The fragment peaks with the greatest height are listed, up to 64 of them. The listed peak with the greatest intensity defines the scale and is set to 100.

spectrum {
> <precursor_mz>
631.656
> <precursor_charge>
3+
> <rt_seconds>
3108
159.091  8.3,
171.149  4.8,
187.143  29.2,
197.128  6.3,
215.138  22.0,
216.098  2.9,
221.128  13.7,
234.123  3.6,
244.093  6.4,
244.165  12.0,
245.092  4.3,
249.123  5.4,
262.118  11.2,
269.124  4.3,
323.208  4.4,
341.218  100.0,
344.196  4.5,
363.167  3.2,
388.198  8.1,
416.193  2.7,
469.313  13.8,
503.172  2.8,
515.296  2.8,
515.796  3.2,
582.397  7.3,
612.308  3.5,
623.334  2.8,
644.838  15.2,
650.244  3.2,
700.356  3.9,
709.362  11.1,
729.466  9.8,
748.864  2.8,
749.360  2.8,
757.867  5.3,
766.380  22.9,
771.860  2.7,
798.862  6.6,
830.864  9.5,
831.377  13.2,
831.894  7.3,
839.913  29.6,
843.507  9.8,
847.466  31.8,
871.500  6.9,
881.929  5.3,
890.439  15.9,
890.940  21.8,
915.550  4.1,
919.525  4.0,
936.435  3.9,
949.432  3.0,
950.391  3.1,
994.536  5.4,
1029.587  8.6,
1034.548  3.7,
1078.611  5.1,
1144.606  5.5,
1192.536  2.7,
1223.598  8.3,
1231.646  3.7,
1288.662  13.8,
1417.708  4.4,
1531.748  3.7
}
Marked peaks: y2 244.17 | y3 341.22 | y4 469.31 | y5 582.40 | y6 729.47 | y7 843.51 | y8 1029.59 | y8(2+) 515.30 | y9 1144.61 | y10 1231.65 | y11 1288.66 | y11(2+) 644.84 | y12 1417.71 | y12(2+) 709.36 | y13 1531.75 | y13(2+) 766.38 | y14(2+) 839.91 | y15(2+) 890.44 | b2 215.14 | y3-18 323.21 | y12-18(2+) 700.36 | y13-17(2+) 757.87 | y15-17(2+) 881.93 | b2-18 197.13 | b3-18 344.20 | a2 187.14 | internal NE-28 216.10 | internal TF-28 221.13 | internal FN-28 234.12 | internal NE 244.09 | internal TF 249.12 | internal FN 262.12 | internal TFN 363.17 | imm. W 159.09 | y8(2+) 13C 515.80 | y15(2+) 13C 890.94
Proposed sequence: ITFNEGSDWNFLKPPK
Reliability: confident, 99%
Modified residues: none
Calculated monoisotopic mass: 1891.9468 Da
Explained intensity: 73%
Protein: Vacuolar protein sorting/targeting protein VPS10 (PEP1, P32319)
Protein positions: 1065-1080

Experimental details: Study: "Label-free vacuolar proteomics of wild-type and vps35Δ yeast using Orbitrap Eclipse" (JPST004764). The sample was obtained from Saccharomyces cerevisiae. The study asks which proteins, especially retromer cargoes, accumulate in the vacuole when the retromer subunit Vps35 is missing. Vacuoles were isolated from wild-type and vps35 deletion budding yeast grown to stationary phase and compared by label-free proteomics. Proteolysis was carried out with trypsin. MS instrument: Orbitrap Eclipse | fragmentation: HCD.